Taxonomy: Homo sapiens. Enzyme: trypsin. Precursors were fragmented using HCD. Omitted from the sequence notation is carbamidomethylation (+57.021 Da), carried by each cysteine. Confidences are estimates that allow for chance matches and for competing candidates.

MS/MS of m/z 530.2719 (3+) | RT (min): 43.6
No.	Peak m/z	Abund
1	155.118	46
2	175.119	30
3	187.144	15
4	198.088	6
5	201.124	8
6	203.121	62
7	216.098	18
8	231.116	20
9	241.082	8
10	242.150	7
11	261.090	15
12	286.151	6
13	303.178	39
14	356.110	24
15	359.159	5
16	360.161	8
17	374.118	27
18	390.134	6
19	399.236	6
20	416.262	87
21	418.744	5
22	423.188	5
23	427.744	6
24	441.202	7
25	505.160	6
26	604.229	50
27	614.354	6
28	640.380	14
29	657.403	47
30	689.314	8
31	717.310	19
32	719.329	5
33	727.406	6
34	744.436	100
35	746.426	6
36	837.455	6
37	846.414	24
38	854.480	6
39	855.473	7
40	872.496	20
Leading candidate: VMEEDLQSQLLQR
Estimated confidence: very strong
Other candidates: nothing close
Modifications: none
Chemical formula: C66H113N19O24S
Calculated monoisotopic mass: 1587.7927 Da
Explained intensity: 82%
Bonds covered: 9 of 12
Protein match: 8-oxo-dGDP phosphatase NUDT18 (NUDT18, Q6ZVK8)
Protein positions: 300-312
Species: Homo sapiens
Measured neutral mass: 1587.794 Da
Order not fixed by the main ion series: V1-M2, E4-D5, Q9-L10
Peak assignments: 175.119 y_1, 198.088 internal QS-H2O, 203.121 a_2, 216.098 internal QS, 231.116 b_2, 242.150 internal LQ, 261.090 internal ME, 286.151 y_2-NH3, 303.178 y_2, 356.110 internal EED-H2O, 360.161 b_3, 374.118 internal EED, 390.134 internal MEE, 399.236 y_3-NH3, 416.262 y_3, 427.744 y_7-H2O++, 505.160 internal MEED, 604.229 b_5, 640.380 y_5-NH3, 657.403 y_5, 689.314 a_6, 717.310 b_6, 727.406 y_6-NH3, 744.436 y_6, 854.480 y_7-H2O, 855.473 y_7-NH3, 872.496 y_7